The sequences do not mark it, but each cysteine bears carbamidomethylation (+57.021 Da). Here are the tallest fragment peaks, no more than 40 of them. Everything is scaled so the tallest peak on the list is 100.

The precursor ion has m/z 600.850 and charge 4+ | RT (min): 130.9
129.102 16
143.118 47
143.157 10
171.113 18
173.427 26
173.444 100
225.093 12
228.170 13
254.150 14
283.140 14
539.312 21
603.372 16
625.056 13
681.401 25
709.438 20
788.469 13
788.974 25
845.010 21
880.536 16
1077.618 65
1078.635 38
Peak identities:
1077.618,y(9)
539.312,y(9)(2+)
709.438,y(12)(2+)
788.469,y(14)(2+)
845.010,y(15)(2+)
880.536,y(16)(2+)
681.401,y(19)(3+)
171.113,b(2)
254.150,b(3)-18
143.118,a(2)
228.170,int(VK)
283.140,int(PGQ)
First choice: AVTSPGQALSAIVKPLLQNTVHR (0.90)
Modified residues: none
Matched intensity: 53%
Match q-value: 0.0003
From protein: ATPase family AAA domain-containing protein 2 (Atad2, Q8CDM1)
Organism: Mus musculus
Neutral mass: 2399.371 Da
Order not fixed by the main ion series: A1-V2, T3-S4, P5-Q7, S10-A11, I12-K14, P15-R23

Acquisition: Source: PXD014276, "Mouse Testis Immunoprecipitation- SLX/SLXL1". The sample originates from Mus musculus. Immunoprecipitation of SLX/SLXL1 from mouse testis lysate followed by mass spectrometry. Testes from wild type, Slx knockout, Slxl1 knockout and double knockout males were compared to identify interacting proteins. Experimental condition: material: testis lysate; treatment: SLX/SLXL1 antibody immunoprecipitation. Proteins were proteolysed with trypsin. Fragmentation | HCD.